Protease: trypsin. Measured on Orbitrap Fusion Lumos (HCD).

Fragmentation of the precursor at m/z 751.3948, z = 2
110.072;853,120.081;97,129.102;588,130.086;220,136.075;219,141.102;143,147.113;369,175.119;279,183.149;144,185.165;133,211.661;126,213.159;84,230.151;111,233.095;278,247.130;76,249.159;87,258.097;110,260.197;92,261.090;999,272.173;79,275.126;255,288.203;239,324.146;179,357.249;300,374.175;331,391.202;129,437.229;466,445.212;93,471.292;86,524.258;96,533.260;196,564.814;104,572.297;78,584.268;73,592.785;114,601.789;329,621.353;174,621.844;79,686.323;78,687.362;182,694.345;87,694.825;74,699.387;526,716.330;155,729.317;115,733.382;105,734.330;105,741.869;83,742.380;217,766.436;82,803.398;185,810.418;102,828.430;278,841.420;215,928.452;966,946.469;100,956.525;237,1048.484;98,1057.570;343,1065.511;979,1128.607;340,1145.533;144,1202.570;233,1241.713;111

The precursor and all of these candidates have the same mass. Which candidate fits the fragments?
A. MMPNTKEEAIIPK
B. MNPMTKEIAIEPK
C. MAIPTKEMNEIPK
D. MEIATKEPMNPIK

D

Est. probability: 99%
Peak annotations: 147.113 -> y_1+, 260.197 -> y_2+, 357.249 -> y_3+, 471.292 -> y_4+, 699.387 -> y_6+, 828.430 -> y_7+, 956.525 -> y_8+, 1057.570 -> y_9+, 1128.607 -> y_10+, 564.814 -> y_10++, 621.353 -> y_11++, 261.090 -> b_2+, 374.175 -> b_3+, 445.212 -> b_4+, 803.398 -> b_7+, 1145.533 -> b_10+, 129.102 -> y_1-H2O+, 130.086 -> y_1-NH3+, 810.418 -> y_7-H2O+, 233.095 -> a_2+, 742.380 -> precursor-H2O++
Another precursor seems to contribute: IWHHSFYNELR/2 at m/z 751.36, with 175.119 -> y_1+, 288.203 -> y_2+, 437.229 -> b_3+, 841.420 -> y_6+, 928.452 -> y_7+, 1065.511 -> y_8+, 1202.570 -> y_9+